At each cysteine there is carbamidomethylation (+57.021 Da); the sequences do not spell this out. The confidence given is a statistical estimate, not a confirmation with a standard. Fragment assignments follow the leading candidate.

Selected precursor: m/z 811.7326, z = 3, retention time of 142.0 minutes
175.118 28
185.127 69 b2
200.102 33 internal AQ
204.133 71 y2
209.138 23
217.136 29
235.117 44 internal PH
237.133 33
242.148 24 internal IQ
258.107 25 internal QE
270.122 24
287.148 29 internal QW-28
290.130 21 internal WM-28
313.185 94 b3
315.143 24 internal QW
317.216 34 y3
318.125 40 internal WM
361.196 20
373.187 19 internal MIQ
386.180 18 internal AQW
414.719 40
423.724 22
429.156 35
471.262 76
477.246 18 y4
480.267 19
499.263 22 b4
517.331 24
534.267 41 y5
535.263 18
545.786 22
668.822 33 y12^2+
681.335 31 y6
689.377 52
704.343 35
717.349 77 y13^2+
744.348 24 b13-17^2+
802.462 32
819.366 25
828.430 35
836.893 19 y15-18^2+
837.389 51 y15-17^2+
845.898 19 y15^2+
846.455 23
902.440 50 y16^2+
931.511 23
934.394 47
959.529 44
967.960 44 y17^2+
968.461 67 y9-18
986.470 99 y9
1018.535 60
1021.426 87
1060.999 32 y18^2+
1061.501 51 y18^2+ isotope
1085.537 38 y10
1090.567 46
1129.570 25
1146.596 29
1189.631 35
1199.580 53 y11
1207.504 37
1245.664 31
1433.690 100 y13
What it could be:
#1 LAQWMIQEPHNVGTFFGCIGK, probability 0.99
Modified residues: only the fixed ones
Elemental formula: C111H165N29O29S2
Theoretical neutral mass: 2432.1769 Da
Error: -0.4 ppm
Explained intensity: 57%
Bonds covered: 15 of 20
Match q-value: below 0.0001
Protein's organism: Sparus aurata

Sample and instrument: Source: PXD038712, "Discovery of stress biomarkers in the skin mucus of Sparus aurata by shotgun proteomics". Sampled organism(s): Sparus aurata. The sample: material: skin mucus; treatment: hypoxia. Peptides were generated by digestion with trypsin. Which instrument? Q Exactive.